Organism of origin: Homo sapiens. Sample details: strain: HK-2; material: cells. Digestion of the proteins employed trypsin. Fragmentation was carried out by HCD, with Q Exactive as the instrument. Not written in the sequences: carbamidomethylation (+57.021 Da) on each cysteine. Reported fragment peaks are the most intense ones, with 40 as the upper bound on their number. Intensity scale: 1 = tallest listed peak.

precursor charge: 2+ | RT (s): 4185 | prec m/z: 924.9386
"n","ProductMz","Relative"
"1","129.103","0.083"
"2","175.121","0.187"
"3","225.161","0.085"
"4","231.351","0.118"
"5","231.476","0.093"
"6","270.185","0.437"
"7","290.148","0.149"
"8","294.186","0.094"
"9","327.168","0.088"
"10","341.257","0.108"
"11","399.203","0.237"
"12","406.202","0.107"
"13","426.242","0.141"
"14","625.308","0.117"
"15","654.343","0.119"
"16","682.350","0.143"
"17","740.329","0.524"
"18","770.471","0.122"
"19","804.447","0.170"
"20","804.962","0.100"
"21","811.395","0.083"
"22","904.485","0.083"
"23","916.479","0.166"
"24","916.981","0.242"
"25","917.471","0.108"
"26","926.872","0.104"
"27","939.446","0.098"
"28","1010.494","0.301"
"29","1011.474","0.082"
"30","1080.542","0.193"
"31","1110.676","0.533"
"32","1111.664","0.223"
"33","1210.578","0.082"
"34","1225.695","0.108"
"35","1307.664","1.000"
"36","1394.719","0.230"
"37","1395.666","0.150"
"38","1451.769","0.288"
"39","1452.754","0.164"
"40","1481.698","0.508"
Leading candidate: unidentified
Observed mass: 1847.863 Da